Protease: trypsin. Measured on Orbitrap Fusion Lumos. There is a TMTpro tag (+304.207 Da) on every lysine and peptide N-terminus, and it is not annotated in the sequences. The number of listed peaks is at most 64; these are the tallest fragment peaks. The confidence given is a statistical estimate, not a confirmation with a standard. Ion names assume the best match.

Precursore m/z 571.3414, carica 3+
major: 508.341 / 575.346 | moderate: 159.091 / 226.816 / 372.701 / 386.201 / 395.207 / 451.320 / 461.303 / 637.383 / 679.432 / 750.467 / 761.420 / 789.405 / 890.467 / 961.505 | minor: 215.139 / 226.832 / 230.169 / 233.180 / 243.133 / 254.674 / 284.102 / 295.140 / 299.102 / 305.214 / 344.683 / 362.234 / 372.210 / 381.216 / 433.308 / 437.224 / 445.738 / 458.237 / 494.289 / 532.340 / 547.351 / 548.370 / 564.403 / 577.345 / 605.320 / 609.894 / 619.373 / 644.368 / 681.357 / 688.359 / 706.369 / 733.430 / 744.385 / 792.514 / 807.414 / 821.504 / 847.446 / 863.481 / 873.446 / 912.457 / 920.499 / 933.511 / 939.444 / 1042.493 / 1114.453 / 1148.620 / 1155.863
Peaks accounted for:
y1 +K 451.320
y2 +L 564.403
y3 +D 679.432
y4 +L 792.514
b3 +DGQ 605.320
b4 +T 706.369
b5 +T 807.414
b6 +L 920.499
b8 +LD 1148.620
y1-H2O 433.308
b4-H2O 688.359
b5-H2O 789.405
tag ion 305.214
Proposed peptides:
- DGQTTLLDLK [near certain]
Modified residues: only the fixed ones
Elemental formula: C63[13C]14H132N14[15N]4O24
Calculated monoisotopic mass: 1711.0013 Da
Mass error: +0.6 ppm
Cleavages seen: 7 of 9
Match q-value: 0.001
Measured neutral mass: 1711.002 Da
Order taken from the database: D1-Q3
Probably mixed in: GVNWEALEGK (3+), giving b2 461.303, y2 508.341, b3 575.346, y3 637.383, y4 750.467, b4 761.420, y5 821.504, b5 890.467, b6 961.505